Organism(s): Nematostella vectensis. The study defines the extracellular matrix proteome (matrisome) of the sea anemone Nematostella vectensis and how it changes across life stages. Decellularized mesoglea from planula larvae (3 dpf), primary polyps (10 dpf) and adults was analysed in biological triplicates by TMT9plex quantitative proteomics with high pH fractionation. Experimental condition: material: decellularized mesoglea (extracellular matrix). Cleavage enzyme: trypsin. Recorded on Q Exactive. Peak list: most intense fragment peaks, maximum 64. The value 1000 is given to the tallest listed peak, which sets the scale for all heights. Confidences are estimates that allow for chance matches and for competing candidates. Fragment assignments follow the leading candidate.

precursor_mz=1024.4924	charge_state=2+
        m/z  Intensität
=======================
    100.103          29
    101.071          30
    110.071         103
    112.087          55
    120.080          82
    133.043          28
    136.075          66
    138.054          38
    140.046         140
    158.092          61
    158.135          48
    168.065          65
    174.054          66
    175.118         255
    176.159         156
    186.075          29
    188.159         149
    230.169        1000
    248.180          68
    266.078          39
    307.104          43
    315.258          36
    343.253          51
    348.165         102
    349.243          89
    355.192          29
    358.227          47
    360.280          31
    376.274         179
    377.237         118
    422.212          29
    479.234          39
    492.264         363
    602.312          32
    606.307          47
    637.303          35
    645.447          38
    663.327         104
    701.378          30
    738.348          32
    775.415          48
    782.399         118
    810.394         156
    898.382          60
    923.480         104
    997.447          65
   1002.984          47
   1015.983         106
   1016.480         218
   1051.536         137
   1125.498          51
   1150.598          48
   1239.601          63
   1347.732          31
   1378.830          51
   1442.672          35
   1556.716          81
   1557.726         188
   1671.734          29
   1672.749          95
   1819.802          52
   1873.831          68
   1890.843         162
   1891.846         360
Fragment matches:
y(1) +R	175.118
y(3) +GW[Trp->Kynurenin]	422.212
y(4) +G	479.234
y(6) +GT	637.303
y(7) +T	738.348
y(8) +C[Carbamidomethyl]	898.382
y(9) +V	997.447
y(10) +Q	1125.498
y(13) +GFL	1442.672
y(14) +N	1556.716
y(15) +D	1671.734
b(1) +[TMT6plex]-F	377.237
b(2) +D	492.264
b(3) +N	606.307
b(4) +G	663.327
b(5) +F	810.394
b(6) +L	923.480
b(7) +Q	1051.536
b(8) +V	1150.598
y(1)-NH3	158.092
y(2)-NH3	348.165
a(1)	349.243
a(5)	782.399
p-NH3++	1015.983
immonium Q	101.071
immonium R-NH3	112.087
immonium F	120.080
immonium C(cam)	133.043
cleaved tag	230.169
p-NH3++ isotope	1016.480
Top candidate: [TMT6plex]-FDNGFLQVC[Carbamidomethyl]TGTGGW[Trp->Kynurenin]R - 0.90
Modifications: a TMT 6/10/11-plex tag on the N-terminus, carbamidomethylation on C9 and oxidation to kynurenine on W15
Chemical formula: C87[13C]4H135N24[15N]O27S
Mass error: -4.0 ppm
Cleavages seen: 13 of 15
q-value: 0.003
Protein: Uncharacterized protein (NEMVEDRAFT_v1g213154, A7SJB9)
Residues: 477-492
Taxon: Nematostella vectensis
Measured neutral mass: 2046.970 Da
Order not shown by the fragments: G11-T12, G14-W15